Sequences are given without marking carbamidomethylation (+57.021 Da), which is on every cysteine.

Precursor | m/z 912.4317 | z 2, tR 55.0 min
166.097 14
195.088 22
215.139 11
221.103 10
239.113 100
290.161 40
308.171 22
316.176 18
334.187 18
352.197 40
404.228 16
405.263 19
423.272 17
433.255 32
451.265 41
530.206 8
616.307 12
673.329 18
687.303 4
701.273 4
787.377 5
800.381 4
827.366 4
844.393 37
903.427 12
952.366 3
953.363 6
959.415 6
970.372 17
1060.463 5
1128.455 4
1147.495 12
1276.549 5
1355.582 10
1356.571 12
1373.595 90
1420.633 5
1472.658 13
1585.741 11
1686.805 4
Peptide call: HTIVPESTDGNGPDWAK (0.99)
Calculated mass: 1822.8486 Da
Intensity explained: 76%
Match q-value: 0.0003
Precursor neutral mass: 1822.849 Da
Residues whose order the peaks leave open: P13-D14, W15-K17
Identified fragments: 215.139 int(TI), 221.103 b2-H2O+, 239.113 b2+, 334.187 b3-H2O+, 352.197 b3+, 404.228 y3+, 423.272 a4+, 433.255 b4-H2O+, 451.265 b4+, 530.206 int(PESTD), 616.307 y5+, 673.329 y6+, 687.303 y13++, 787.377 y7+, 827.366 y8-NH3+, 844.393 y8+, 903.427 p-H2O++, 959.415 y9+, 1060.463 y10+, 1147.495 y11+, 1276.549 y12+, 1355.582 y13-H2O+, 1356.571 y13-NH3+, 1373.595 y13+, 1420.633 b14+, 1472.658 y14+, 1585.741 y15+, 1686.805 y16+

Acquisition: This one is from Salmo salar. Experimental condition: material: blood plasma. The protein sample was treated with trypsin for digestion. MS instrument: Q Exactive.